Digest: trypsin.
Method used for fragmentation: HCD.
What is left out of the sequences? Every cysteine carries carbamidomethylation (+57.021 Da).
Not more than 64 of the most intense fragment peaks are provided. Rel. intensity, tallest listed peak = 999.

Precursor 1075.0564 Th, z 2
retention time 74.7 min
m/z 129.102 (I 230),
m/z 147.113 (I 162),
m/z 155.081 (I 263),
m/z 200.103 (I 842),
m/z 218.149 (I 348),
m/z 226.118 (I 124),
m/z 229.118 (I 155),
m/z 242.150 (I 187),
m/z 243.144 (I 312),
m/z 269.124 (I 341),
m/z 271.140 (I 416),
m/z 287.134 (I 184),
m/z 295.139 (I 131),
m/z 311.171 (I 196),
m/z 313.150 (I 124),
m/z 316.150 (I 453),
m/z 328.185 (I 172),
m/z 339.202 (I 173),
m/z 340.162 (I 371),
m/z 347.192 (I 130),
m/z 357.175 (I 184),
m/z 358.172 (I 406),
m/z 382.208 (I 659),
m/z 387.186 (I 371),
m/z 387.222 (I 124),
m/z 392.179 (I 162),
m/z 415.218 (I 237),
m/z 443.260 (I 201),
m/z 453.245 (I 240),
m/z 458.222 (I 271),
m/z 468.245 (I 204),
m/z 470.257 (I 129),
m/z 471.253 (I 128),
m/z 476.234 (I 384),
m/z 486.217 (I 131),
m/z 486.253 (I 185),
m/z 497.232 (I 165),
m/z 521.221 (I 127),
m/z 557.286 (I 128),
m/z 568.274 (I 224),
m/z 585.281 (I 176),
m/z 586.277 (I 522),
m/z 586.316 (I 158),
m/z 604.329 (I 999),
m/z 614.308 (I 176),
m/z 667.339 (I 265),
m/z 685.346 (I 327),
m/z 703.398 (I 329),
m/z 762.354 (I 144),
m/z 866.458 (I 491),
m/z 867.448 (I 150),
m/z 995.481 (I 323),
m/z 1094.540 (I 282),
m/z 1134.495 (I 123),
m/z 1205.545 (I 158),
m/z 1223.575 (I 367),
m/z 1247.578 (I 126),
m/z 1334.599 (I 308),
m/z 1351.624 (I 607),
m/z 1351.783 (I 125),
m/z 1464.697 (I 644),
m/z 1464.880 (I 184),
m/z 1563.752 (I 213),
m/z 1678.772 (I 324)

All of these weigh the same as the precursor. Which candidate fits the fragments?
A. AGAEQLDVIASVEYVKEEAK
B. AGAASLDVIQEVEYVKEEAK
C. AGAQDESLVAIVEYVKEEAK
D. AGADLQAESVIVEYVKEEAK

AGAASLDVIQEVEYVKEEAK, candidate B.

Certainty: secure, 99%
Labelled peaks:
129.102 → y1-H2O
147.113 → y1
200.103 → b3
218.149 → y2
229.118 → LD internal
242.150 → IQ internal
243.144 → a4
271.140 → b4
287.134 → GAAS internal
316.150 → SLD internal
328.185 → LDV internal
340.162 → b5-H2O
347.192 → y3
357.175 → QEV internal
358.172 → b5
387.186 → KEE internal
392.179 → VEY internal
415.218 → SLDV internal
443.260 → a6
453.245 → b6-H2O
458.222 → y4-H2O
470.257 → VIQE internal
471.253 → b6
476.234 → y4
486.217 → QEVE internal
486.253 → VKEE internal
521.221 → EVEY internal
568.274 → b7-H2O
586.277 → b7
586.316 → y5-H2O
604.329 → y5
667.339 → b8-H2O
685.346 → b8
703.398 → y6
866.458 → y7